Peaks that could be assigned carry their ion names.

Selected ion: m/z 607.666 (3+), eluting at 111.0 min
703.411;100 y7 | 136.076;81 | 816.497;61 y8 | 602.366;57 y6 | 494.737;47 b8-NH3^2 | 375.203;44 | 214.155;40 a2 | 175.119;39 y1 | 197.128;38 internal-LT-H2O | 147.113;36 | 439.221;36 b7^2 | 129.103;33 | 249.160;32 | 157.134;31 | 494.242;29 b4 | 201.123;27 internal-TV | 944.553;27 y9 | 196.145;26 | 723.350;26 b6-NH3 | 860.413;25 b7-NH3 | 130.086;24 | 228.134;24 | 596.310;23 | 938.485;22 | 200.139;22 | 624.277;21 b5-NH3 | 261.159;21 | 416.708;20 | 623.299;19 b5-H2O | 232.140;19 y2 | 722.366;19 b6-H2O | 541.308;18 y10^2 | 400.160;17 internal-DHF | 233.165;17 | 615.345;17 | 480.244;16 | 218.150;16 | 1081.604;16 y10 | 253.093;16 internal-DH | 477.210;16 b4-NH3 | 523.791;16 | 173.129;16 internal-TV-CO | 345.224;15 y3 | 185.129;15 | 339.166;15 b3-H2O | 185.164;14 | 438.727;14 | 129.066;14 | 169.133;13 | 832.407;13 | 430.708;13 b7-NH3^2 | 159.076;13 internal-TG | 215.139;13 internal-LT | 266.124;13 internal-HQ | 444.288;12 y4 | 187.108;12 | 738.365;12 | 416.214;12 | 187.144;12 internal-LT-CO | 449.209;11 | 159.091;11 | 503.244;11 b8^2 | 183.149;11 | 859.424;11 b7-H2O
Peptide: QIDHFVHQLTGTVIGR - 99%
Elemental formula: C81H129N25O23; Calculated monoisotopic mass: 1819.9693 Da; Intensity explained: 56%; Cleavages seen: 10 of 15; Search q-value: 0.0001; From protein: B box-type domain-containing protein (nhl-2, Q19818); Location: 425-440; Organism: Caenorhabditis elegans; Precursor neutral mass: 1819.976 Da; Order not shown by the fragments: Q1-H4, F5-V6, G11-T12

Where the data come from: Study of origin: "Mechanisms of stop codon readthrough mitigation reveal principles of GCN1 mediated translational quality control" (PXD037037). Organisms in this study: Caenorhabditis elegans and Homo sapiens. The protein sample was treated with trypsin for digestion. For these measurements the instrument was Q Exactive HF and fragmentation was done by HCD.